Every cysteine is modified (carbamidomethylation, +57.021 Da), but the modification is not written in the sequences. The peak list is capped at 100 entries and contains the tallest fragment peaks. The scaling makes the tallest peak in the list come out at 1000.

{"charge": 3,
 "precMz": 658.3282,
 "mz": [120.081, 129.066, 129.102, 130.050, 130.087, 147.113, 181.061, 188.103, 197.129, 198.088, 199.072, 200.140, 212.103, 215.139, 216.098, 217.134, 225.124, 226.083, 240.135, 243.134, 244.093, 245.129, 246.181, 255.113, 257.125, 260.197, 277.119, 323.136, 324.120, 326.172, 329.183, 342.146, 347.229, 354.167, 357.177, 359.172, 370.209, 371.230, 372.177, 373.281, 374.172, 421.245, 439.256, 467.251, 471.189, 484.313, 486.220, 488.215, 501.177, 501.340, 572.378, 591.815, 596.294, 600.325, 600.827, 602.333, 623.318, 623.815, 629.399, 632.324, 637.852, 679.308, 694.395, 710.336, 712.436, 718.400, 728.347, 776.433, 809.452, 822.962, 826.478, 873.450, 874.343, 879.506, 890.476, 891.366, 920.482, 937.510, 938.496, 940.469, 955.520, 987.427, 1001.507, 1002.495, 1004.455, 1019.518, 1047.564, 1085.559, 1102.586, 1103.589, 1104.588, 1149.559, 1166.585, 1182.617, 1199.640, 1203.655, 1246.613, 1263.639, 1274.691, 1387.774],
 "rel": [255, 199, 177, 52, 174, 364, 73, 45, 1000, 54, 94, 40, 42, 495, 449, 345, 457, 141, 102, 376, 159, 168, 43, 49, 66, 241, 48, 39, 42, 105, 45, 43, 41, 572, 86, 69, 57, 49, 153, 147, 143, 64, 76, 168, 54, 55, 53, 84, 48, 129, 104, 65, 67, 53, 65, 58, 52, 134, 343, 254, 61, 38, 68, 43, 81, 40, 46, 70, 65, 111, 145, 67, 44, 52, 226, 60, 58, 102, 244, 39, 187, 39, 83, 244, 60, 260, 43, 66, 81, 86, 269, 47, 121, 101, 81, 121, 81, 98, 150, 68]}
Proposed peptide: [Glu->pyro-Glu]-EIELENPFENM[Oxidation]GAQLLK (99%)
Modifications: cyclisation to pyroglutamate on the N-terminus and oxidation on M11
Elemental formula: C87H137N21O29S
Theoretical neutral mass: 1971.9612 Da
Bond coverage: 15 of 16
Observed mass: 1971.963 Da
Marked peaks: 120.08 [immonium F], 129.07 [GA internal], 129.10 [y1-H2O], 130.09 [y1-NH3], 147.11 [y1], 197.13 [a2], 212.10 [NP internal], 215.14 [IE-CO internal], 216.10 [EN-CO internal], 217.13 [PF-CO internal], 225.12 [b2], 226.08 [EN-H2O internal], 243.13 [IE internal], 244.09 [EN internal], 245.13 [PF internal], 257.13 [GAQ internal], 260.20 [y2], 277.12 [FE internal], 326.17 [a3], 354.17 [b3], 357.18 [LEN internal], 359.17 [NPF internal], 370.21 [GAQL internal], 372.18 [ELE internal], 373.28 [y3], 374.17 [PFE internal], 439.26 [a4], 467.25 [b4], 484.31 [y4-NH3], 486.22 [ELEN internal], 488.22 [ENPF internal], 501.34 [y4], 572.38 [y5], 596.29 [b5], 600.33 [y11-CH4SO 2+], 600.83 [y11-CH4SO 2+ iso1], 623.32 [y11-H2O 2+], 623.82 [y11-NH3 2+], 629.40 [y6], 632.32 [y11 2+], 710.34 [b6], 712.44 [y7-CH4SO], 776.43 [y7], 826.48 [y8-CH4SO], 873.45 [y8-NH3], 890.48 [y8], 955.52 [y9-CH4SO], 1001.51 [y9-H2O], 1002.50 [y9-NH3], 1019.52 [y9], 1102.59 [y10-CH4SO], 1103.59 [y10-CH4SO iso1], 1149.56 [y10-NH3], 1166.59 [y10], 1199.64 [y11-CH4SO], 1246.61 [y11-NH3], 1263.64 [y11]

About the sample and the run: The sample is from Borreliella burgdorferi. Experimental condition: run type: fraction series; strain: B31-5A4; extract: total proteome, high pH reversed-phase fractionation; fraction: fraction 3.